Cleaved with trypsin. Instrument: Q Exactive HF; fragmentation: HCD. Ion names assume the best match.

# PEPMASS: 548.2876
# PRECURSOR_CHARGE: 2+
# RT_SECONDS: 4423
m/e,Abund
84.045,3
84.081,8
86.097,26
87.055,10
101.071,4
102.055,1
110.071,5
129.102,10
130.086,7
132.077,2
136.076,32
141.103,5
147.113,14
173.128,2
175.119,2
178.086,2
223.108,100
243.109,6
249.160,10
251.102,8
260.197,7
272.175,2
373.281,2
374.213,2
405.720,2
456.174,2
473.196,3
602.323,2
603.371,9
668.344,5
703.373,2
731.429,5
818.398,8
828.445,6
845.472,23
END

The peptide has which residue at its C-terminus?
Lysine, i.e. K.

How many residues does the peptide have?
It has 9 residues.

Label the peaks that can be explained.
84.045 -> immonium E-H2O, 84.081 -> immonium K-NH3, 86.097 -> immonium L/I, 87.055 -> immonium N, 101.071 -> immonium Q, 102.055 -> immonium E, 129.102 -> y1-H2O, 130.086 -> y1-NH3, 136.076 -> immonium Y, 147.113 -> y1, 223.108 -> a2, 243.109 -> int. NQ, 251.102 -> b2, 260.197 -> y2, 373.281 -> y3, 473.196 -> int. NQTE, 603.371 -> y5, 731.429 -> y6, 828.445 -> y7-NH3, 845.472 -> y7

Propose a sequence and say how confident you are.
SYNQTEILK
Confidence: firm

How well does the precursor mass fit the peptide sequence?
The m/z calculates to 548.2877, so the error is -0.1 ppm.

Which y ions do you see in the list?
y1, y2, y3, y5, y6 and y7.